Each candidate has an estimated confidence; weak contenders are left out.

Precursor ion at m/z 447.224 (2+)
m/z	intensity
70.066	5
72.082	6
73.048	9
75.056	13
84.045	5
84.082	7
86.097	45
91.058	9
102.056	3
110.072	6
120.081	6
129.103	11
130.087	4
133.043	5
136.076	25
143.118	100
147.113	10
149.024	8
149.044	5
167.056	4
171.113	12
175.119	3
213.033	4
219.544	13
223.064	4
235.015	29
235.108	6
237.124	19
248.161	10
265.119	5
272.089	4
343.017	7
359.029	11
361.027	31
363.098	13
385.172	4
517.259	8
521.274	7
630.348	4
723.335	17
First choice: GISDC(+57.02)ITK
Confidence in the match: 99%
Modifications: carbamidomethylation on C5
Chemical formula: C36H64N10O14S
Theoretical neutral mass: 892.4324 Da
Share of listed intensity explained: 48%
Protein match: Mitochondrial glutamate carrier 2 (GC1, Q9VGF7)
Taxon: Drosophila melanogaster
Explained peaks: K-NH3 immonium = 84.082, L/I immonium = 86.097, y(1)-H2O+ = 129.103, y(1)-NH3+ = 130.087, C(cam) immonium = 133.043, a(2)+ = 143.118, y(1)+ = 147.113, b(2)+ = 171.113, y(2)+ = 248.161, internal-SDC(+57.02) = 363.098, y(4)+ = 521.274, y(6)+ = 723.335

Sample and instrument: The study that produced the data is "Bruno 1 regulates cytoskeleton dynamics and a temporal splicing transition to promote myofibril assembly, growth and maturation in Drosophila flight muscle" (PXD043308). Sample species: Drosophila melanogaster. Recorded for this sample: material: flight muscle. Proteolytic enzyme: trypsin. Setup: Q Exactive HF, HCD.